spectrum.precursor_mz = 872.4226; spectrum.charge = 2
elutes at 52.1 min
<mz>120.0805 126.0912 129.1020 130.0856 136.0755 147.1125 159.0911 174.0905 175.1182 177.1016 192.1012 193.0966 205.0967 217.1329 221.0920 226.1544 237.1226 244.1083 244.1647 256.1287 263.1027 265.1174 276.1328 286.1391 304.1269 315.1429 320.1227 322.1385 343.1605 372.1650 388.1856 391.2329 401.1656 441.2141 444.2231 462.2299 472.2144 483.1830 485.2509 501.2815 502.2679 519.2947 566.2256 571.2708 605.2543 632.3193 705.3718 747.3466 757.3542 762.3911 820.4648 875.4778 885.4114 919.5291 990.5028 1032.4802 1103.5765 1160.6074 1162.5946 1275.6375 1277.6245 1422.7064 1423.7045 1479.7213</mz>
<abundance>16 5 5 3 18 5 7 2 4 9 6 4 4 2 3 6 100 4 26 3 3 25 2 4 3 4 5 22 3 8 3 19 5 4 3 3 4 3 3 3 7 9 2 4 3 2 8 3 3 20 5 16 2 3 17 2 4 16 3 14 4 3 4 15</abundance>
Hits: {"TYGFDGLDVAWQFPK": "65%", "TYGFDGLDLGWQFPK": "20%"}
Measured neutral mass: 1742.831 Da
Fragment matches under the best match: imm. F 120.0805, y1-H2O 129.1020, y1-NH3 130.0856, imm. Y 136.0755, y1 147.1125, imm. W 159.0911, int GF-CO 177.1016, int YG-CO 193.0966, int GF 205.0967, int YG 221.0920, y2-H2O 226.1544, a2 237.1226, y2 244.1647, int FD 263.1027, b2 265.1174, int QF 276.1328, int DGL 286.1391, b3-H2O 304.1269, int WQ 315.1429, int GFD 320.1227, b3 322.1385, y3 391.2329, int DGLD 401.1656, int DVAW 472.2144, int YGFD 483.1830, int VAWQ 485.2509, y4-H2O 501.2815, y4-NH3 502.2679, y4 519.2947, b5-H2O 566.2256, y5 705.3718, y7 875.4778, y8 990.5028, y9 1103.5765, y10 1160.6074, y11 1275.6375, y12 1422.7064, y12 isotope 1423.7045, y13 1479.7213

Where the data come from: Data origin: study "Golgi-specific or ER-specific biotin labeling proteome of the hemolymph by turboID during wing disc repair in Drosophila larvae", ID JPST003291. Sample origin: Drosophila melanogaster. Conditions of this sample: material: larval hemolymph; genotype: fat body Mgat2-V5-TurboID (Golgi-targeted); treatment: wing disc ablation. Proteins were proteolysed with trypsin. Instrument and fragmentation method: Q Exactive, HCD.